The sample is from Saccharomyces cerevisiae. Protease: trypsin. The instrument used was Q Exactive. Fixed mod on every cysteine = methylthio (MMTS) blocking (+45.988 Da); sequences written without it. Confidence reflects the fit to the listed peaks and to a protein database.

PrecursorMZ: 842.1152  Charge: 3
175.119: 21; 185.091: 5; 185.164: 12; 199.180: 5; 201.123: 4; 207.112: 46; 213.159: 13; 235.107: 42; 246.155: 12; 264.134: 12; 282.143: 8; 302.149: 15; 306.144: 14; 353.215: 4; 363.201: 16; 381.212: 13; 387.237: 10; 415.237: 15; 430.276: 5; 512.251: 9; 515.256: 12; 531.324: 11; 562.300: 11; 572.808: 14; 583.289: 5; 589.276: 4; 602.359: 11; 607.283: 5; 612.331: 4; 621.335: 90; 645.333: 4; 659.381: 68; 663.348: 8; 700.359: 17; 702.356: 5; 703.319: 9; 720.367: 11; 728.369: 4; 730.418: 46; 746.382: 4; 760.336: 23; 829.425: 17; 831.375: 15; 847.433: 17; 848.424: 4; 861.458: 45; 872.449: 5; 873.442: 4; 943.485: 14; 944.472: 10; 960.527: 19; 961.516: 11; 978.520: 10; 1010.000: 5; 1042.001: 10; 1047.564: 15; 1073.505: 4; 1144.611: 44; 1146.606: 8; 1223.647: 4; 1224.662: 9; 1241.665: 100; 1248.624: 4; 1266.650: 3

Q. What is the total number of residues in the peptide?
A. 25 amino acid residues.

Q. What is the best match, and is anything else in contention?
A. SFAPGFIFTTTLPPSVMAGATAAIR
Assignment confidence: 0.99

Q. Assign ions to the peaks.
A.
175.119: y1 +R
430.276: y4 +AAI
531.324: y5 +T
602.359: y6 +A
659.381: y7 +G
730.418: y8 +A
861.458: y9 +M
960.527: y10 +V
1047.564: y11 +S
1144.611: y12 +P
572.808: y12++
1241.665: y13 +P
621.335: y13++
235.107: b2 +SF
306.144: b3 +A
607.283: b6 +PGF
720.367: b7 +I
1223.647: y13-H2O
612.331: y13-H2O++
589.276: b6-H2O
702.356: b7-H2O
207.112: a2
185.091: PS internal
264.134: PPS-H2O internal
282.143: PPS internal
302.149: PGF internal
381.212: PPSV internal
512.251: PPSVM internal
562.300: PGFIF internal
583.289: PPSVMA internal
663.348: PGFIFT internal

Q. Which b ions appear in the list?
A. b2, b3, b6 and b7.

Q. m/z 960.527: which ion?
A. m/z 960.527 corresponds to y10, i.e. the last 10 residues (VMAGATAAIR), charge 1+.

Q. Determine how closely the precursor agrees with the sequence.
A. Theoretical m/z 842.1138; mass error +1.7 ppm.

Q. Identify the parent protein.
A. 5-aminolevulinate synthase, mitochondrial (HEM1, P09950), residues 358 to 382.